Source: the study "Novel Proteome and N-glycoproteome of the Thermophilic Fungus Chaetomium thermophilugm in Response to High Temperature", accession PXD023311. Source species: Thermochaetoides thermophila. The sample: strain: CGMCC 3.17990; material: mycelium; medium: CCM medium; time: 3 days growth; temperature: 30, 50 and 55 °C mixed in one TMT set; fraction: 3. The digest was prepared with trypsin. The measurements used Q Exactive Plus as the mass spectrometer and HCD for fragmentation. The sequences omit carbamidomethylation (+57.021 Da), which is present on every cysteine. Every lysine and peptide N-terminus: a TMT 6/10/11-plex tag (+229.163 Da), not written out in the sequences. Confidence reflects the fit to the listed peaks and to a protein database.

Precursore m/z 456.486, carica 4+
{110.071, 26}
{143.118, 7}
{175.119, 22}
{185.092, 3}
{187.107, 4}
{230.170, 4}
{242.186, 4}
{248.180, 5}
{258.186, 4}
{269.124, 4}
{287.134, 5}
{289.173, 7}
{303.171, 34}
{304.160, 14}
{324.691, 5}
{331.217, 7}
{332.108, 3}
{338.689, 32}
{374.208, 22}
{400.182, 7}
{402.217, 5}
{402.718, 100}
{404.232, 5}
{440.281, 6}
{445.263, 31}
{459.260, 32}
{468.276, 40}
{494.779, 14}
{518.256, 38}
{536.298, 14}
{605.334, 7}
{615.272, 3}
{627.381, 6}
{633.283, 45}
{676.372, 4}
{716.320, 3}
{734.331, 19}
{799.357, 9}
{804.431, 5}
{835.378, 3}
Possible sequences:
1. THHAAGLATTDDVER (0.99)
Monoisotopic mass: 1821.9172 Da; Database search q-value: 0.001; Protein match: Putative transporter protein (CTHT_0019260, G0S312)
Peak assignments:
mz,ion
402.718,b6^2
633.283,y5
468.276,b2
518.256,y4
303.171,b3^2
338.689,b4^2
459.260,b7^2
110.071,immonium H
175.119,y1
374.208,b5^2
734.331,y6
536.298,b9-H2O^2
304.160,y2
494.779,b8^2
605.334,b3
331.217,b1
440.281,a2
287.134,y2-NH3
804.431,b6
676.372,b4
230.170,cleaved tag
615.272,y5-H2O
332.108,internal TDD
716.320,y6-H2O
835.378,y7